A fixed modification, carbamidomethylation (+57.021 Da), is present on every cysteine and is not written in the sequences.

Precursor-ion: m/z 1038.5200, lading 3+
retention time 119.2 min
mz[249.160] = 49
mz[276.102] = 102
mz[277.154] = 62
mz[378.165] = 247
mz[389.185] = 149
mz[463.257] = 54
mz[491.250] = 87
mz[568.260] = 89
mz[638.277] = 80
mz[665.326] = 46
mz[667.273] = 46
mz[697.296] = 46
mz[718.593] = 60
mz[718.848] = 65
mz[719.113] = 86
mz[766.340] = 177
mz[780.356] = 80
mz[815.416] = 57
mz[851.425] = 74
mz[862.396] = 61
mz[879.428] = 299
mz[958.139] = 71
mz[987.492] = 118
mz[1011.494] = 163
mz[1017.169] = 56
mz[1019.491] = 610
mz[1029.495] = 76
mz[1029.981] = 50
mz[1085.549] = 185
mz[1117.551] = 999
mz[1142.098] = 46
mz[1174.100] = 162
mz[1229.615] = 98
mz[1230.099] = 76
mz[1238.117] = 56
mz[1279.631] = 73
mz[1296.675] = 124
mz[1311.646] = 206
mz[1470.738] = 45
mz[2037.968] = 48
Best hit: VDYLM[Oxidation]QLPVAMEAATNKDELIAYELTR (60%)
Fragment ions:
b3: 378.17
internal LM[Oxidation]Q: 389.19
a4: 463.26
b4: 491.25
b5: 638.28
b6: 766.34
b7-NH3: 862.40
b7: 879.43
y18-NH3++: 1011.49

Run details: The material is from Homo sapiens. The sample: material: glioblastoma cell line cells. Fragmentation by HCD.